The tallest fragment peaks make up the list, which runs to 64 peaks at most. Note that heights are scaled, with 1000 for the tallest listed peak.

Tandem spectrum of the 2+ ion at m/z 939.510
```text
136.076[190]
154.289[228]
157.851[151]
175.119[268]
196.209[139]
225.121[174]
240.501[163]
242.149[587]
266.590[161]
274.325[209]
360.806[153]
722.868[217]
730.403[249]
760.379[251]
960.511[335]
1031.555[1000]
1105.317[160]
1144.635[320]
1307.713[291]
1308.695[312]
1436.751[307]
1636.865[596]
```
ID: IQSLEYLAMVVDEVLR
Probability: 99%
Formula: C84H140N20O26S
Theoretical neutral mass: 1876.9968 Da
Explained intensity: 67%
Bonds covered: 8 of 15
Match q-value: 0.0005
Organism: Drosophila melanogaster
Fragment annotation: 1031.555: y(9), 1636.865: y(14), 242.149: b(2), 960.511: y(8), 1144.635: y(10), 1436.751: y(12), 1307.713: y(11), 175.119: y(1), 730.403: y(6), 136.076: immonium Y, 225.121: b(2)-NH3

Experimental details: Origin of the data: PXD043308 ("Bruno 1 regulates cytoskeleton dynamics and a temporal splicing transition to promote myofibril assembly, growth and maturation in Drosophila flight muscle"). The material is from Drosophila melanogaster. The proteins were cleaved with trypsin. Instrument: Q Exactive HF (fragmentation by HCD).